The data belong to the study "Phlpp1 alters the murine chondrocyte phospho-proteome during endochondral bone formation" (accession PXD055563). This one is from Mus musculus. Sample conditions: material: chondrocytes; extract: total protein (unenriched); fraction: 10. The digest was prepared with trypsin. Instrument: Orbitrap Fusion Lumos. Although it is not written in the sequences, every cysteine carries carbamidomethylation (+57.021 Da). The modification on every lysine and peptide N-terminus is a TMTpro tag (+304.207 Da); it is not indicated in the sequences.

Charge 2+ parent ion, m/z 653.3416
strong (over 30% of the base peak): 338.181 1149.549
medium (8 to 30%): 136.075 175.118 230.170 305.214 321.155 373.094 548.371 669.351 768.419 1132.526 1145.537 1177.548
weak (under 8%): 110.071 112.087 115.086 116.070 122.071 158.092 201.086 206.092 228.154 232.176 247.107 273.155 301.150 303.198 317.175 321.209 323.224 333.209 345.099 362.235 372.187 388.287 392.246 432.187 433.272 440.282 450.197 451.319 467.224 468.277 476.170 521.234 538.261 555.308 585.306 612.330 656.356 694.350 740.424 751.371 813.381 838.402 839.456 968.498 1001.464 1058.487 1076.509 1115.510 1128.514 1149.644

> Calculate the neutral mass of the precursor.
(m/z − 1.00728) × 2 = 1304.669 Da.

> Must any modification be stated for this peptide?
The answer is no.

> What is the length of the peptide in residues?
9 residues long.

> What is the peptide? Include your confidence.
YSGGVAEYR
Conf.: 0.99

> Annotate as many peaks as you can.
112.087 (imm. R-NH3), 136.075 (imm. Y), 158.092 (y1-NH3+), 175.118 (y1+), 301.150 (int. SGGV), 305.214 (whole tag), 321.155 (y2-NH3+), 338.181 (y2+), 440.282 (a1+), 450.197 (y3-NH3+), 467.224 (y3+), 468.277 (b1+), 521.234 (y4-NH3+), 538.261 (y4+), 555.308 (b2+), 612.330 (b3+), 669.351 (b4+), 694.350 (y6+), 740.424 (a5+), 751.371 (y7+), 768.419 (b5+), 838.402 (y8+), 839.456 (b6+), 968.498 (b7+)

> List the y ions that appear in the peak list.
y1, y2, y3, y4, y6, y7 and y8.